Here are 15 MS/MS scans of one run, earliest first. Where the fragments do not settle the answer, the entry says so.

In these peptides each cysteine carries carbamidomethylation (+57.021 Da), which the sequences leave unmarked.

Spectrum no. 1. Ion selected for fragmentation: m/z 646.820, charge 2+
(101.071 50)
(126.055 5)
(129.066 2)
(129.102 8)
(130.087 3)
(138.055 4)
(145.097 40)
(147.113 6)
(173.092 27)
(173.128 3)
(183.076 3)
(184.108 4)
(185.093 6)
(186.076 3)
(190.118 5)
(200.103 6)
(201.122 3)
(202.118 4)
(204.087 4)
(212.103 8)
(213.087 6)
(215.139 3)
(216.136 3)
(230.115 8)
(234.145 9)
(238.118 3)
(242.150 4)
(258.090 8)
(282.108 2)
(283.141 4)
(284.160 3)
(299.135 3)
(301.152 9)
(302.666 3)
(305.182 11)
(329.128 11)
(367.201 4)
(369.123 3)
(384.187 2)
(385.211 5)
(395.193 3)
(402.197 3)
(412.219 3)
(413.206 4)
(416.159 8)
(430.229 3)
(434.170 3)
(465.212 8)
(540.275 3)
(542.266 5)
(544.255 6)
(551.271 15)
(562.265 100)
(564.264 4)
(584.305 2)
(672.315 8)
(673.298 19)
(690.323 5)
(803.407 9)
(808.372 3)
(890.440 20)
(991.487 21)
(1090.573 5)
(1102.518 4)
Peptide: TAQTSLQPCASK via the M+1 peak
Estimated confidence: 0.99
Calculated monoisotopic mass: 1290.6238 Da
Protein match: Poly [ADP-ribose] polymerase (A0A068Y2J1)
Residues the ladder does not order: T1-A2
Peak assignments:
101.071  Q immonium
129.102  y1-H2O+
130.087  y1-NH3+
145.097  a2+
147.113  y1+
173.092  b2+
173.128  internal-SL-CO
200.103  internal-AQ
201.122  internal-SL
202.118  internal-QT-CO
212.103  internal-QT-H2O
216.136  y2-H2O+
230.115  internal-QT
234.145  y2+
242.150  internal-LQ
258.090  internal-PC
283.141  b3-H2O+
301.152  b3+
305.182  y3+
329.128  internal-PCA
384.187  b4-H2O+
402.197  b4+
416.159  internal-PCAS
430.229  internal-QTSL
465.212  y4+
544.255  y5-H2O+
551.271  y10-H2O++
562.265  y5+
584.305  b6-H2O+
672.315  y6-H2O+
673.298  y6-NH3+
690.323  y6+
803.407  y7+
890.440  y8+
991.487  y9+
1102.518  y10-NH3+

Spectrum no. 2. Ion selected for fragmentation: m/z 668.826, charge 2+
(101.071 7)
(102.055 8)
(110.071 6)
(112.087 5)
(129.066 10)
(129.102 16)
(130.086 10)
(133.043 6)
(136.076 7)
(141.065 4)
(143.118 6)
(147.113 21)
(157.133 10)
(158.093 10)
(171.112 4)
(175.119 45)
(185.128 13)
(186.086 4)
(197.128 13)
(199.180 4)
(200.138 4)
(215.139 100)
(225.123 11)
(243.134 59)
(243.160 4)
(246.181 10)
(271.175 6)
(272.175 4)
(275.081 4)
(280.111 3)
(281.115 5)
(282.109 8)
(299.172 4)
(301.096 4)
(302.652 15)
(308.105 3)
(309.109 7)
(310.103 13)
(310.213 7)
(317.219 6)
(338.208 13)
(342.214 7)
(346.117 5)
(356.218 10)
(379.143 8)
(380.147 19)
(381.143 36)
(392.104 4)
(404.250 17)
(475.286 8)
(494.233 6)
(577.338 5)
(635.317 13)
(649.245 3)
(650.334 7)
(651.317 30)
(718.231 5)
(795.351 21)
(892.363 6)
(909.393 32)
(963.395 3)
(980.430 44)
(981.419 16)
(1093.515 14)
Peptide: EIIANCCASAVK via the M+1 peak
Estimated confidence: 0.99
Calculated monoisotopic mass: 1334.6323 Da
Protein match: Tyrosine protein phosphatase non receptor type (EmuJ_000945550, A0A068YB25)
Residues the ladder does not order: E1-I2
Peak assignments:
102.055  a1+
129.102  y1-H2O+
130.086  y1-NH3+
133.043  C(cam) immonium
143.118  internal-AV-CO
147.113  y1+
157.133  internal-IA-CO
158.093  internal-AN-CO
171.112  internal-AV
185.128  internal-IA
186.086  internal-AN
215.139  a2+
225.123  b2-H2O+
243.134  b2+
246.181  y2+
275.081  internal-NC
299.172  internal-IAN
317.219  y3+
338.208  b3-H2O+
346.117  internal-ANC
356.218  b3+
392.104  internal-CCA
404.250  y4+
475.286  y5+
635.317  y6+
795.351  y7+
892.363  y8-NH3+
909.393  y8+
963.395  y9-NH3+
980.430  y9+
1093.515  y10+

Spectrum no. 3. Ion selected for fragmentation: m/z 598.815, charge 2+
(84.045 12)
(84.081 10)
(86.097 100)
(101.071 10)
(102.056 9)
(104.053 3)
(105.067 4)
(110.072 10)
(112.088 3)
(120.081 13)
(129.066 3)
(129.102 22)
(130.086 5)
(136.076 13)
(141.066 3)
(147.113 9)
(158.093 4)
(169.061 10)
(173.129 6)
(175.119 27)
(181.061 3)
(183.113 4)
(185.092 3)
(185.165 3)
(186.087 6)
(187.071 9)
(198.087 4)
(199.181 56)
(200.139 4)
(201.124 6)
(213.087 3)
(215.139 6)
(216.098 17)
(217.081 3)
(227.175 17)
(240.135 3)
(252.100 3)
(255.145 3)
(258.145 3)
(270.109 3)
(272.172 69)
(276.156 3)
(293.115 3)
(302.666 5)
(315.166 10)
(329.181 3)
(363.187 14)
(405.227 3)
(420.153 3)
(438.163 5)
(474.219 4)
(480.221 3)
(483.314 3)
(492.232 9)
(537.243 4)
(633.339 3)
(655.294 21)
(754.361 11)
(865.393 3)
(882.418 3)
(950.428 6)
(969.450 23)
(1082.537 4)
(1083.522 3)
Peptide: ILSQVYESEK via the M+1 peak
Estimated confidence: 0.99
Calculated monoisotopic mass: 1194.6132 Da
Protein match: DEAD Asp Glu Ala Asp box polypeptide 21 (EmuJ_000068900, A0A087VXE8)
Residues the ladder does not order: none
Peak assignments:
84.045  E-H2O immonium
84.081  K-NH3 immonium
86.097  L/I immonium
101.071  Q immonium
102.056  E immonium
129.102  y1-H2O+
130.086  y1-NH3+
136.076  Y immonium
147.113  y1+
173.129  internal-LS-CO
183.113  internal-LS-H2O
198.087  internal-SQ-H2O
199.181  a2+
201.124  internal-LS
216.098  internal-SQ
217.081  internal-ES
227.175  b2+
258.145  y2-H2O+
276.156  y2+
293.115  internal-YE
315.166  internal-SQV
329.181  internal-LSQ
363.187  y3+
474.219  y4-H2O+
492.232  y4+
655.294  y5+
754.361  y6+
865.393  y7-NH3+
882.418  y7+
969.450  y8+
1082.537  y9+

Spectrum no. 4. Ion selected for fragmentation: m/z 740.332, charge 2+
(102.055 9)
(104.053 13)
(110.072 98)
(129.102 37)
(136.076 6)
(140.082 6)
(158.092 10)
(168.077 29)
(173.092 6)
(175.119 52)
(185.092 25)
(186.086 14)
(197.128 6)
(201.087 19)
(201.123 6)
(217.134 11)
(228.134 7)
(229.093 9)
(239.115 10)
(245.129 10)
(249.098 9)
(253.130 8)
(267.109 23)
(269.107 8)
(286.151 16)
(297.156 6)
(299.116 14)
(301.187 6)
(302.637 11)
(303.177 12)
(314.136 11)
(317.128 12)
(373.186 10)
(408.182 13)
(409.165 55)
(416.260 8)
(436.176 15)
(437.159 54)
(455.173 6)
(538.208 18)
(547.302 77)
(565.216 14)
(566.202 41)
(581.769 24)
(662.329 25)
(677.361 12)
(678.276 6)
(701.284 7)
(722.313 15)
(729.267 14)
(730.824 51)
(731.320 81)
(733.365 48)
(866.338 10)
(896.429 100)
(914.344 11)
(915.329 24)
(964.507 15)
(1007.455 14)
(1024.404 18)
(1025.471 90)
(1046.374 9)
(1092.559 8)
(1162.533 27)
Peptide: QGMHEYADMIQR via the M+1 peak
Estimated confidence: 0.99
Calculated monoisotopic mass: 1477.6442 Da
Protein match: Far upstream fuse binding protein (A0A068Y9H3)
Residues the ladder does not order: Q1-G2
Peak assignments:
102.055  E immonium
104.053  M immonium
110.072  H immonium
136.076  Y immonium
158.092  a2+
168.077  b2-H2O+
175.119  y1+
186.086  b2+
239.115  internal-HE-CO
249.098  internal-HE-H2O
267.109  internal-HE
269.107  internal-MH
286.151  y2-NH3+
299.116  b3-H2O+
303.177  y2+
317.128  b3+
409.165  b7++
416.260  y3+
436.176  b4-H2O+
437.159  b4-NH3+
455.173  internal-GMHE
547.302  y4+
565.216  b5-H2O+
566.202  b5-NH3+
581.769  y9++
662.329  y5+
729.267  b6-NH3+
730.824  prec-H2O++
731.320  prec-NH3++
733.365  y6+
896.429  y7+
914.344  b8-H2O+
915.329  b8-NH3+
1007.455  y8-H2O+
1025.471  y8+
1046.374  b9-NH3+
1162.533  y9+

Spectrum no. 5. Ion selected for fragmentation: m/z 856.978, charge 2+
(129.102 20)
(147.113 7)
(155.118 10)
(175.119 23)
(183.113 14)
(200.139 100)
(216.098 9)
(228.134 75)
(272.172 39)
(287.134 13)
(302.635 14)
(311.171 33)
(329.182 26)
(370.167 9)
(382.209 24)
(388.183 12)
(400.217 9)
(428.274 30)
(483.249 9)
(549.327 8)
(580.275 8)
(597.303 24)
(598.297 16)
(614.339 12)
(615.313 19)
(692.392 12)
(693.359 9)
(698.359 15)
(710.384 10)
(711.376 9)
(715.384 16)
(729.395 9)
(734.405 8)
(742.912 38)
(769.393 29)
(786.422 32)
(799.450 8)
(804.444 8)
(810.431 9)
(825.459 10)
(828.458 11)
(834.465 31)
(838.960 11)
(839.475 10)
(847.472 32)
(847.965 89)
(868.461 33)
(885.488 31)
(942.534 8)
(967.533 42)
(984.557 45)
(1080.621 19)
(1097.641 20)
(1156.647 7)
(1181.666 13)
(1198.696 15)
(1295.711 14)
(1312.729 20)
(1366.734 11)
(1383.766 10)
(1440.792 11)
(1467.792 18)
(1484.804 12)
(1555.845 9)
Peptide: NITANTIVVATGERPR via the M+1 peak
Estimated confidence: 0.99
Calculated monoisotopic mass: 1710.9377 Da
Protein match: thioredoxin-disulfide reductase (NADPH) (EmuJ_000222300, A0A087W1F1)
Residues the ladder does not order: G12-E13
Peak assignments:
175.119  y1+
200.139  a2+
216.098  internal-NT
228.134  b2+
272.172  y2+
287.134  internal-TAN
311.171  b3-H2O+
329.182  b3+
382.209  b4-H2O+
388.183  internal-TANT
400.217  b4+
428.274  y3+
549.327  y10++
597.303  b6-H2O+
614.339  y5+
615.313  b6+
692.392  y13++
698.359  y6-NH3+
710.384  b7-H2O+
711.376  b7-NH3+
715.384  y6+
734.405  y14-NH3++
742.912  y14++
769.393  y7-NH3+
786.422  y7+
799.450  y15++
810.431  b8-NH3+
847.472  prec-H2O++
847.965  prec-NH3++
868.461  y8-NH3+
885.488  y8+
967.533  y9-NH3+
984.557  y9+
1097.641  y10+
1181.666  y11-NH3+
1198.696  y11+
1295.711  y12-NH3+
1312.729  y12+
1366.734  y13-NH3+
1383.766  y13+
1440.792  b14+
1467.792  y14-NH3+
1484.804  y14+

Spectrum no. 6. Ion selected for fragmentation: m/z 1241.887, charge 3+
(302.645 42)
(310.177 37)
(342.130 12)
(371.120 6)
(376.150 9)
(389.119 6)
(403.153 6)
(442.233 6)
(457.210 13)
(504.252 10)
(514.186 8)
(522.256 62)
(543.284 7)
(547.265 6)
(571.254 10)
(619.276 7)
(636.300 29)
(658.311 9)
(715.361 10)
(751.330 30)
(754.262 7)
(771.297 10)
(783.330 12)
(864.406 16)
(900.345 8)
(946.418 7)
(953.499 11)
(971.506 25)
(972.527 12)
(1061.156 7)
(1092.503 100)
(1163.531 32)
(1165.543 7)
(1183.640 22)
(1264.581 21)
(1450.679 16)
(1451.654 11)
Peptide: TIVDTNAKQPEDWNEETDGEWTAPMIDNPDYK via the M+1 peak
Estimated confidence: 0.85
Close rivals: anything else, 0.15
Calculated monoisotopic mass: 3721.6366 Da
Residues the ladder does not order: T1-A7, K8-Q9, P10-E20, P24-M25, P29-D30, Y31-K32
Peak assignments:
310.177  y2+
342.130  internal-PED
376.150  internal-PDY
457.210  internal-PMID
504.252  y4-H2O+
522.256  y4+
571.254  internal-PMIDN
619.276  y5-NH3+
636.300  y5+
715.361  b7+
751.330  y6+
771.297  internal-PEDWNE
864.406  y7+
953.499  b9-H2O+
971.506  b9+
1092.503  y9+
1163.531  y10+
1264.581  y11+
1450.679  y12+

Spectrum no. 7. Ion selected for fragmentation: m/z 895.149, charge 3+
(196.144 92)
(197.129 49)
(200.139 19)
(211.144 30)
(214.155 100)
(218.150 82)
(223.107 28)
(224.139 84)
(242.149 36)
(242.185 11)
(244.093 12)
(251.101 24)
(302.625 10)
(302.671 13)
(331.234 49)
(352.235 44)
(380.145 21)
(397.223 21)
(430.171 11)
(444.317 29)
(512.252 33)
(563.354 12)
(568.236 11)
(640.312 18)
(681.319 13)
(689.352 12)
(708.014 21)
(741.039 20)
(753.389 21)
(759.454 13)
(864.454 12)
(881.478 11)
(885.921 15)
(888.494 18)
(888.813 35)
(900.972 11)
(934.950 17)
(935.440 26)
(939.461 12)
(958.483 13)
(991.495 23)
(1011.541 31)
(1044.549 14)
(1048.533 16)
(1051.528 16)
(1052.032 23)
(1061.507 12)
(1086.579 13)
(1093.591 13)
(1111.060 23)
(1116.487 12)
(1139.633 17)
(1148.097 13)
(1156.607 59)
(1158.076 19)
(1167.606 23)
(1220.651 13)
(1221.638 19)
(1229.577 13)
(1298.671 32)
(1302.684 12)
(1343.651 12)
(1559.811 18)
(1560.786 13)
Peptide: QLKPLWDQLGEAYKDHSEVIIAK via the M+2 peak
Estimated confidence: 0.99
Calculated monoisotopic mass: 2680.4225 Da
Protein match: Protein disulfide-isomerase (EmuJ_000094600, A0A087VY02)
Residues the ladder does not order: Q1-L2, P4-L5, Q8-L9, G10-A12, D15-H16, S17-V19, A22-K23
Peak assignments:
200.139  y2-H2O+
211.144  internal-PL
214.155  a2+
218.150  y2+
224.139  b2-H2O+
242.149  b2+
242.185  internal-LK
244.093  internal-DQ
331.234  y3+
352.235  b3-H2O+
397.223  internal-PLW
430.171  internal-WDQ
444.317  y4+
512.252  internal-PLWD
563.354  b5-NH3+
753.389  internal-PLWDQL
759.454  y7+
864.454  b7-NH3+
881.478  b7+
888.494  prec-H2O+++
888.813  prec-NH3+++
900.972  y16++
958.483  y17++
1011.541  y9+
1051.528  y18++
1052.032  y18++ M+1
1061.507  b18-NH3++
1111.060  b19-NH3++
1139.633  y10+
1148.097  y20-NH3++
1156.607  y20++
1167.606  b20-NH3++
1220.651  y21++
1302.684  y11+
1559.811  y14+

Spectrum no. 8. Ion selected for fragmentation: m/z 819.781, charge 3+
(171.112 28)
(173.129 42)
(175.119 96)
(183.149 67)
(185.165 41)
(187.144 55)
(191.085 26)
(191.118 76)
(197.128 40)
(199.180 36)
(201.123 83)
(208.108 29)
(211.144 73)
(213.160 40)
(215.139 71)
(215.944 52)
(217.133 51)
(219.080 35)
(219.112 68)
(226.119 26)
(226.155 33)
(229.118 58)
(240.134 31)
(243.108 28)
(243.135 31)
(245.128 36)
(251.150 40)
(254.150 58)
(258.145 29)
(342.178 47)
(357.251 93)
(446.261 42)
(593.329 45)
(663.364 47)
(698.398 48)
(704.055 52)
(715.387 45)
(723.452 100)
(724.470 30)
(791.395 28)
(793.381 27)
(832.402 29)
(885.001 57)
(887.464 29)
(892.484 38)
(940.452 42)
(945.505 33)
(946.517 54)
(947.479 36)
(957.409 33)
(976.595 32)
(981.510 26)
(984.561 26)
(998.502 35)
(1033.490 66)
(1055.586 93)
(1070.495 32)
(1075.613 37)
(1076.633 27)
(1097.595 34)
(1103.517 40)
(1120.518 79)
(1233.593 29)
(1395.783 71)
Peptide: FAQPPFPLYPGEKLQGEVTPLK via the M+1 peak
Estimated confidence: 0.80
Close rivals: anything else, 0.20
Peak assignments:
191.118  a2+
219.112  b2+
357.251  y3+
698.398  y13++
704.055  y19+++
885.001  y16++
984.561  y9+
1055.586  y19++
1395.783  y13+

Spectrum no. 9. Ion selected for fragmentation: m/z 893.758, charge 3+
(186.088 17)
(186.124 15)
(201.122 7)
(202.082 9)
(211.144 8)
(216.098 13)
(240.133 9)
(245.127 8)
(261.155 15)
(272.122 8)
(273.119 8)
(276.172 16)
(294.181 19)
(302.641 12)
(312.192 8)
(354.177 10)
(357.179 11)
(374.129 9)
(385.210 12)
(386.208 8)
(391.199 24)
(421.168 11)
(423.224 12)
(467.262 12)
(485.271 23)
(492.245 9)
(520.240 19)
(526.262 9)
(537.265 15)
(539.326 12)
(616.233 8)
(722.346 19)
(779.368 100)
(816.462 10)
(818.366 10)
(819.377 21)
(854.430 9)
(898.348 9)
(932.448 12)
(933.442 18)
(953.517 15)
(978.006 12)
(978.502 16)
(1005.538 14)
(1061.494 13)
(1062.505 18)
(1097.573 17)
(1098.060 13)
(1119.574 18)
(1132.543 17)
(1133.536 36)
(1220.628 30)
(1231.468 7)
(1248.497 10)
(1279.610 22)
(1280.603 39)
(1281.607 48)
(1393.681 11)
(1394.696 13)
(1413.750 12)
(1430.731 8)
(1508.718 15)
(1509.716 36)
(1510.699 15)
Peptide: ANSGNDSSTVSNNPLTNLLGGQNFEK via the M+1 peak
Estimated confidence: 0.80
Close rivals: anything else, 0.20
Peak assignments:
186.088  b2+
245.127  a3+
273.119  b3+
294.181  internal-PLT-H2O
312.192  internal-PLT
374.129  internal-SGND
423.224  y3+
520.240  y4-NH3+
537.265  y4+
722.346  y6+
779.368  y7+
1005.538  y9+
1119.574  y10+
1220.628  y11+
1248.497  b13+
1413.750  y13-NH3+

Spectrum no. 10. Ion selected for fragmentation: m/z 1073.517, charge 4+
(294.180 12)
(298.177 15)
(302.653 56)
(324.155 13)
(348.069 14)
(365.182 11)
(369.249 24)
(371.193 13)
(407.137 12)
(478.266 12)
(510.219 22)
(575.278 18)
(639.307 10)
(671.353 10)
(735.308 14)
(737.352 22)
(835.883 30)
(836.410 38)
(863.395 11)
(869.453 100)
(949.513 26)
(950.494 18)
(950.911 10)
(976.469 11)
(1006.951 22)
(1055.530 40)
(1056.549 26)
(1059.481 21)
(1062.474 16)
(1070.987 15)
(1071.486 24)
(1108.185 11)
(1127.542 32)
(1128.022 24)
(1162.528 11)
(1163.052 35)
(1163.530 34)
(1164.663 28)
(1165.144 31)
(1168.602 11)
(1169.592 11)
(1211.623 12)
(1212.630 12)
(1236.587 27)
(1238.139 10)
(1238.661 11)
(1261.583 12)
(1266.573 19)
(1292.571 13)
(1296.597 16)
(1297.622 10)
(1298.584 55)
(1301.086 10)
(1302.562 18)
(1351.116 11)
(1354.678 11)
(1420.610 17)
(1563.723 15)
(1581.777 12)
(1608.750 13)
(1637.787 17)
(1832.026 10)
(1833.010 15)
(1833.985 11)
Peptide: VSPLPPEADKMYNFTQFAIQLNDRPDNEPNLCPTDSR via the M+1 peak
Estimated confidence: 0.75
Close rivals: VSPLPPEADKMYN(deam)FTQFAIQLNDRPDNEPNLCPTDSR, 0.10; anything else, 0.15
Either deamidation, or the instrument picked a heavier isotope.
Protein match: Oxysterol-binding protein (EmuJ_000850900, A0A068YCB1)
Peak assignments for the first candidate:
298.177  internal-SPL
324.155  internal-PPE
510.219  internal-PPEAD
575.278  y5+
735.308  y6+
835.883  y14++
1006.951  y17++
1059.481  y9+
1062.474  y18-NH3++
1070.987  y18++
1071.486  y18++ M+1
1127.542  y19++
1163.052  y20++
1236.587  y21++
1298.584  y33+++
1302.562  y11+
1351.116  y23++

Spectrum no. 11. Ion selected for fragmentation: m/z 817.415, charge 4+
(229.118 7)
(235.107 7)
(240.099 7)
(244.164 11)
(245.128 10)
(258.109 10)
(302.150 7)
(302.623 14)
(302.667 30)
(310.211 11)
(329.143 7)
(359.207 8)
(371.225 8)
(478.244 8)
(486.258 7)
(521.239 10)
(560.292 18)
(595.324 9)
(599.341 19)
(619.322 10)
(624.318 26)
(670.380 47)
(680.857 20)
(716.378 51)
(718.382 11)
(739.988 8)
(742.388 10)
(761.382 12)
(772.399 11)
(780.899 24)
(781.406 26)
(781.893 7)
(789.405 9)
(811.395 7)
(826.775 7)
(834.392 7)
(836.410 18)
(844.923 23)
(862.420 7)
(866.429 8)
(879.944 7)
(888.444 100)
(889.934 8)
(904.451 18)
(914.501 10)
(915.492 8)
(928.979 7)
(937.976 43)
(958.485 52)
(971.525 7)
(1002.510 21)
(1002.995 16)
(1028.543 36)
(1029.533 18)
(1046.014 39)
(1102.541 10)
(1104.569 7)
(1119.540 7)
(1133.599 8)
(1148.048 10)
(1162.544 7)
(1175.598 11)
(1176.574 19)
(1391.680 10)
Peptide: KLEDIAPFGGFSEVSQEALQFSCLPRPSR via the M+1 peak
Estimated confidence: 0.99
Calculated monoisotopic mass: 3264.6237 Da
Protein match: Expressed conserved protein (EmuJ_000180300, A0A087W0I5)
Residues the ladder does not order: K1-E3, P7-F8, F21-R26, P27-R29
Peak assignments:
229.118  internal-DI
235.107  internal-FS
240.099  internal-QE-H2O
245.128  y2-NH3+
258.109  internal-QE
302.150  internal-PFG
329.143  internal-QEA
359.207  y3+
371.225  b3+
478.244  y8-NH3++
486.258  b4+
560.292  y9++
595.324  y5-NH3+
599.341  b5+
624.318  y10++
670.380  b6+
680.857  y11++
716.378  y12++
772.399  y13-NH3++
780.899  y13++
781.406  y13++ M+1
789.405  b15++
836.410  y14-NH3++
844.923  y14++
879.944  y15-NH3++
888.444  y15++
914.501  b8+
928.979  y16-H2O++
937.976  y16++
971.525  b9+
1002.510  y17++
1028.543  b10+
1046.014  y18++
1102.541  y9-NH3+
1119.540  y19++
1148.048  y20++
1175.598  b11+
1176.574  y21++
1391.680  b13+

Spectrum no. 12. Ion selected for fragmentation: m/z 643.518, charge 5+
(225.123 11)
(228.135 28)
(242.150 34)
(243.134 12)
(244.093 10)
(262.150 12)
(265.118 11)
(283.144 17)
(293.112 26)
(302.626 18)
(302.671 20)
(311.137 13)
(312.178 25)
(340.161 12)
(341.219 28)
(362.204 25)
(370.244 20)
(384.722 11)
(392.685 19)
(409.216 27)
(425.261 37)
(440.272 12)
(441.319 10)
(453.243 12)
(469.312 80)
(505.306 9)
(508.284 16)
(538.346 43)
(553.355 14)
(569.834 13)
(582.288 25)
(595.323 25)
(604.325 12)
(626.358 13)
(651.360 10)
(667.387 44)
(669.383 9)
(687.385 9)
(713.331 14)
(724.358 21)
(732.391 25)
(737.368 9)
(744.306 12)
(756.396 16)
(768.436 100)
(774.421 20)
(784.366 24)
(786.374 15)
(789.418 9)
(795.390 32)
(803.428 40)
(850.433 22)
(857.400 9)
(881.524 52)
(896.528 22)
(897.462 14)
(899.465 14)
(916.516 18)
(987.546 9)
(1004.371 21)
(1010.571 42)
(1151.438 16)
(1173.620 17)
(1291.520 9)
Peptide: KLQVMSSLNEYHAEMEFYEITEILHR via the M+3 peak
Estimated confidence: 0.70
Close rivals: KLQVMSSLN(deam)EYHAEMEFYEITEILHR via the M+2 peak, 0.20
Either deamidation, or the instrument picked a heavier isotope.
Protein match: Lysine--tRNA ligase (A0A068Y2T6)
Peak assignments for the first candidate:
312.178  y2+
341.219  internal-LQV
370.244  b3+
384.722  y6++
425.261  y3+
441.319  a4+
469.312  b4+
538.346  y4+
667.387  y5+
669.383  b6-H2O+
687.385  b6+
768.436  y6+
774.421  b7+
881.524  y7+
1010.571  y8+
1173.620  y9+

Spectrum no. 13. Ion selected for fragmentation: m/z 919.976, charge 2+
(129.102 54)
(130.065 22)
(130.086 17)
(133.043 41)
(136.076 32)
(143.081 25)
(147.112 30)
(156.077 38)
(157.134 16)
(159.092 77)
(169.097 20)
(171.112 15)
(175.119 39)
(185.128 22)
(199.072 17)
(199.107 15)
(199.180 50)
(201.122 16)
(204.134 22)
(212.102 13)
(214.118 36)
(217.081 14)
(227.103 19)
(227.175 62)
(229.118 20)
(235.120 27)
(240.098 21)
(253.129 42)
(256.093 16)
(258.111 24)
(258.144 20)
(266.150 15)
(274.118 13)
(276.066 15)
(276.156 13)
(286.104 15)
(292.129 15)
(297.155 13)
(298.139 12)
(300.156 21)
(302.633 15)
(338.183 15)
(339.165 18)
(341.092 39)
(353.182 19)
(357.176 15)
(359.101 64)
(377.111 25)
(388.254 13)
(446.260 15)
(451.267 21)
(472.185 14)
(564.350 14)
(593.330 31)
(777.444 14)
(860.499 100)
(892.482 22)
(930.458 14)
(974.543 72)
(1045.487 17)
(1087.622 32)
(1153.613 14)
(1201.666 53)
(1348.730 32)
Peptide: ESCLFNLNPAQILYR via the M+1 peak
Estimated confidence: 0.90
Calculated monoisotopic mass: 1836.9193 Da
Protein match: tRNA (cytosine(34)-C(5))-methyltransferase (EmuJ_000210000, A0A087W1D2)
Residues the ladder does not order: E1-S2, P9-Q11
Peak assignments:
133.043  C(cam) immonium
136.076  Y immonium
175.119  y1+
199.072  b2-H2O+
217.081  b2+
297.155  internal-PAQ
338.183  y2+
359.101  b3-H2O+
377.111  b3+
451.267  y3+
472.185  b4-H2O+
564.350  y4+
860.499  y7+
974.543  y8+
1087.622  y9+
1201.666  y10+
1348.730  y11+

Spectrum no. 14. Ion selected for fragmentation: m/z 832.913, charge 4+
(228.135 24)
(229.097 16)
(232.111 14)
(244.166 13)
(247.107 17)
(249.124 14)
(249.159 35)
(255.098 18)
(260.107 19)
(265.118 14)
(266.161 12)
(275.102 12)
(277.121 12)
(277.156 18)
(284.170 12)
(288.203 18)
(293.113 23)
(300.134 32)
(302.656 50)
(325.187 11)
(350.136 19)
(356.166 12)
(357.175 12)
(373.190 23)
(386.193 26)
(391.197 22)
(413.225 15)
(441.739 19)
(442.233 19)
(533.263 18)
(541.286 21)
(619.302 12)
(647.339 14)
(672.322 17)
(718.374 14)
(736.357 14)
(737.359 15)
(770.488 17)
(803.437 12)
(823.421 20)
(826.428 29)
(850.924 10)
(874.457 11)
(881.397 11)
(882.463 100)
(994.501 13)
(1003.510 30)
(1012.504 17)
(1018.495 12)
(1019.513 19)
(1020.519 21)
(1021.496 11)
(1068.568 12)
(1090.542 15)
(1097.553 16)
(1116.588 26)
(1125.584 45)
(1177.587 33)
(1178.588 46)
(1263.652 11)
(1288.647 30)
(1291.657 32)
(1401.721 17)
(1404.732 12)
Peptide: LYNLDVFEYELNNPMALYGSVPLMWAHK via the M+1 peak
Estimated confidence: 0.95
Calculated monoisotopic mass: 3326.6144 Da
Protein match: Glucosidase II subunit alpha (EmuJ_000716600, A0A068Y8P5)
Residues the ladder does not order: L1-Y2, L4-D5, F7-E8, Y9-N13, P14-A16, S20-V21, P22-L23, W25-A26, H27-K28
Peak assignments:
249.159  a2+
266.161  y2-H2O+
277.156  b2+
284.170  y2+
300.134  internal-PMA
357.175  internal-ELN
373.190  b3-H2O+
391.197  b3+
441.739  y7++
541.286  y4+
619.302  b5+
672.322  y5+
718.374  b6+
736.357  internal-PLMWAH
737.359  internal-PLMWAH M+1
850.924  y15++
882.463  y7+
994.501  b8+
1012.504  y18-H2O++
1068.568  y9+
1125.584  y10+
1288.647  y11+
1401.721  y12+

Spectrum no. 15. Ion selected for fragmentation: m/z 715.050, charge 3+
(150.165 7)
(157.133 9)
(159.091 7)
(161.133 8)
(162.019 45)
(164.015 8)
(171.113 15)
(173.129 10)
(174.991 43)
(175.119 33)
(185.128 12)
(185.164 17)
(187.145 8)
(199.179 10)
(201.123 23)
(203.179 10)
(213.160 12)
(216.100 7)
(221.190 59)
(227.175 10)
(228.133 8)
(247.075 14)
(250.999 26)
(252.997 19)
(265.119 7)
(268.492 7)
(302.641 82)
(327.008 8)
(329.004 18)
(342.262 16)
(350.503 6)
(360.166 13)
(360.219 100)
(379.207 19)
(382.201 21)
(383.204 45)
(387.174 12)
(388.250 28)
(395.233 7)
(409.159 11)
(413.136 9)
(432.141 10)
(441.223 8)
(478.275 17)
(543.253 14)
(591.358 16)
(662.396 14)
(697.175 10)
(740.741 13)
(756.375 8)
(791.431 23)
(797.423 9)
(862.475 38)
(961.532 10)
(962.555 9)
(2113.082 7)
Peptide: MDLIYTMVITVAEALVGFR via the M+1 peak
Estimated confidence: 0.99
Calculated monoisotopic mass: 2141.1265 Da
Protein match: DnaJ subfamily A (EmuJ_000101800, A0A087VYQ3)
Residues the ladder does not order: M1-D2, L3-T10, G17-F18
Peak assignments:
175.119  y1+
247.075  b2+
379.207  y3+
478.275  y4+
591.358  y5+
662.396  y6+
791.431  y7+
862.475  y8+
961.532  y9+

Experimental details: The sample was sourced from Echinococcus multilocularis. Conditions of this sample: material: metacestode vesicle tissue; method: nanoLC C18, Q Exactive, data-dependent label-free. Proteins were subjected to digestion with trypsin. Precursors were fragmented using HCD.